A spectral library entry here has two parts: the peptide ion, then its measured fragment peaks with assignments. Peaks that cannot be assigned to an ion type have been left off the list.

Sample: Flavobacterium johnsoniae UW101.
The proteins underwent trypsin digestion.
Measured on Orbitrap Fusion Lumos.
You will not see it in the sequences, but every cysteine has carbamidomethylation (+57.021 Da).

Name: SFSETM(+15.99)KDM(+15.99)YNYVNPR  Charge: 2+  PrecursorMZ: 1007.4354
207.11[70] = a2
235.11[35] = b2
272.17[70] = y2
304.13[25] = b3-H2O
369.19[20] = y3-NH3
386.21[59] = y3
485.28[21] = y4
648.35[37] = y5
658.31[23] = y10++
762.39[44] = y6
925.46[41] = y7
975.43[73] = parent-CH4SO++
1072.49[39] = y8
1123.51[100] = y9-CH4SO
1187.51[56] = y9
1251.62[33] = y10-CH4SO
1315.62[31] = y10
How sure: 0.99